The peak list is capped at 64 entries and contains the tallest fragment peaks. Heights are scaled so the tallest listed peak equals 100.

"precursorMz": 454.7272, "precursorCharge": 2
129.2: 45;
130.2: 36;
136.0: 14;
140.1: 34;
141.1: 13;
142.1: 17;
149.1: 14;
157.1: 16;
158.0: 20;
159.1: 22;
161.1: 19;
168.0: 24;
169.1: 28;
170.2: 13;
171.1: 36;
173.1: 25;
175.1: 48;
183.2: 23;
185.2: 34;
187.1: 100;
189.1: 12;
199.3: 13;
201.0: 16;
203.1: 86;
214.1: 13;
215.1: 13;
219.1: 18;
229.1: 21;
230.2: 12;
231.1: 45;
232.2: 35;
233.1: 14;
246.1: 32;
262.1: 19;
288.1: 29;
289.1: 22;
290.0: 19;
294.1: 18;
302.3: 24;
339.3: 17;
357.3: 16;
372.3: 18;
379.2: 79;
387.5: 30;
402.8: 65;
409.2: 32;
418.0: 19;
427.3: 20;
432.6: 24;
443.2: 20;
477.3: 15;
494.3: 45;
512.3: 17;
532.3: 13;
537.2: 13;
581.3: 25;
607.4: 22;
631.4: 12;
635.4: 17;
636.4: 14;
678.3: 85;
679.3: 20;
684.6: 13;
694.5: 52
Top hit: TEALDGFR (very strong)
Mods: none | Precursor error: -0.1 ppm | Share of listed intensity explained: 26% | Protein match: Uncharacterized protein (MSMEI_1224, I7F7Y9) | Position in protein: 332-339 | Order taken from the database: T1-E2, G6-F7
Assignments: 175.1 -> y1, 379.2 -> y3, 494.3 -> y4, 607.4 -> y5, 678.3 -> y6, 231.1 -> b2, 157.1 -> y1-H2O, 477.3 -> y4-NH3, 203.1 -> a2, 679.3 -> y6+i

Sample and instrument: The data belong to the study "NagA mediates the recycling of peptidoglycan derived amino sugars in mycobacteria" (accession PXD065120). Biological source: Mycolicibacterium smegmatis. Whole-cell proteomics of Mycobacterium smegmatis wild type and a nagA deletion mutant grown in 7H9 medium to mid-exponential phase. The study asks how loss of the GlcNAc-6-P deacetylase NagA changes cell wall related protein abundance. The sample: material: whole cells; medium: Middlebrook 7H9; time: mid-exponential phase (OD600 0.8); genotype: wild type. The sample was digested using trypsin. Which instrument? Orbitrap Fusion. Fragment m/z values are accurate only to about 0.5.